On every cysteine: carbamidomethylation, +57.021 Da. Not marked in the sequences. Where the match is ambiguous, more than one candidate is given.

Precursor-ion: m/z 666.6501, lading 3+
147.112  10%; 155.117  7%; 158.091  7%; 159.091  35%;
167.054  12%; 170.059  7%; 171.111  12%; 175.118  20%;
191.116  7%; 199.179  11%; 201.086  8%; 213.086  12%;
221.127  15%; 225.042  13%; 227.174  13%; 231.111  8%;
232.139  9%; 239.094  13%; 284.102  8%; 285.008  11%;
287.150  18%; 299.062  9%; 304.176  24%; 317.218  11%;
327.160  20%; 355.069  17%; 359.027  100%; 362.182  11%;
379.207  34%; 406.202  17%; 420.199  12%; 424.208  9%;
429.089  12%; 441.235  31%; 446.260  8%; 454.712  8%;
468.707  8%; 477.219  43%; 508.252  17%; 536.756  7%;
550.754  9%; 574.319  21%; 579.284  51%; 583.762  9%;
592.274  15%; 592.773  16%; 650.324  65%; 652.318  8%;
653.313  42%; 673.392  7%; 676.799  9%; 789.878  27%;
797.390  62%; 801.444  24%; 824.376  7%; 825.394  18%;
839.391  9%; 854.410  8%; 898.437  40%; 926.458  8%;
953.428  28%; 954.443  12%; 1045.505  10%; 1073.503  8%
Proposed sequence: FRHPDWNFTFAAEFGR, high
Modified residues: none
Calculated monoisotopic mass: 1996.9333 Da
Share of listed intensity explained: 57%
Bond coverage: 13 of 15
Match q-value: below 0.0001
Protein: ATP-citrate lyase, beta subunit (aclB, A0A0K2G827)
Taxon: Nitrospira moscoviensis
Order taken from the database: F1-R2, P4-D5
Fragment annotation: 158.091: y1-NH3, 159.091: Imm-W, 175.118: y1, 201.086: int AE, 213.086: int PD, 232.139: y2, 287.150: b2-NH3, 304.176: b2, 327.160: b5(2+), 362.182: y3-NH3, 379.207: y3, 420.199: b6(2+), 424.208: b3-NH3, 441.235: b3, 468.707: b7-NH3(2+), 477.219: b7(2+), 508.252: y4, 550.754: b8(2+), 579.284: y5, 592.274: b9-H2O(2+), 592.773: b9-H2O(2+)+i, 650.324: y6, 653.313: b5, 797.390: y7, 839.391: b6, 898.437: y8, 953.428: b7, 1045.505: y9

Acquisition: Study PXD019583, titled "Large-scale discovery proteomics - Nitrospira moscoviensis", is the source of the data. Organism of origin: Nitrospira moscoviensis. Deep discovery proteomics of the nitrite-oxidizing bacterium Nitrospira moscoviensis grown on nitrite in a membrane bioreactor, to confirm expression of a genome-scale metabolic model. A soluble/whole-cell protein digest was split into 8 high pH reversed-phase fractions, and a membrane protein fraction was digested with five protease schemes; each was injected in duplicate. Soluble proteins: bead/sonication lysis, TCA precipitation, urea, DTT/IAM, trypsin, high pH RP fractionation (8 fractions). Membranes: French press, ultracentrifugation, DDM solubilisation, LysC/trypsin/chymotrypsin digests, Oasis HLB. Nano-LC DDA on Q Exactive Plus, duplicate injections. The proteins underwent trypsin digestion.